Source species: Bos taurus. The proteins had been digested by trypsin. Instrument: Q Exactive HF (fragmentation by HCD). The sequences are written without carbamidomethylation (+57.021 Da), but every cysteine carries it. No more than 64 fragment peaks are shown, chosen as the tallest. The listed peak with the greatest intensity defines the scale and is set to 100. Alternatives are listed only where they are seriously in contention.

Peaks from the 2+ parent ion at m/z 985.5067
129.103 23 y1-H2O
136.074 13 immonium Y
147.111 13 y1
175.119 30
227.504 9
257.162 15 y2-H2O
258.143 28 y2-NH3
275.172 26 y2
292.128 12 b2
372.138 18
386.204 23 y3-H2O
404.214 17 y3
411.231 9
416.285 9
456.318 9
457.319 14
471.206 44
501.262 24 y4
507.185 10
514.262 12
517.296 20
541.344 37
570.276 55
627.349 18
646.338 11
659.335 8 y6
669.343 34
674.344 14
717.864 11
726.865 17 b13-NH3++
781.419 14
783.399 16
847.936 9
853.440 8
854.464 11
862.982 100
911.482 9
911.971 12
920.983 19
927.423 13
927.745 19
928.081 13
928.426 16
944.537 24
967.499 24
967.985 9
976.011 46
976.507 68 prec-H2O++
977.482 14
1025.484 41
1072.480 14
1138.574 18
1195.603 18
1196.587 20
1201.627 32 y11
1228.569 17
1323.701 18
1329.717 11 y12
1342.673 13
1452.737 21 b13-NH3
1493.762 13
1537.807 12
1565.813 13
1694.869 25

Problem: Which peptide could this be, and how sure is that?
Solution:
  QYYSVKPLNFAGTPEQK - 0.99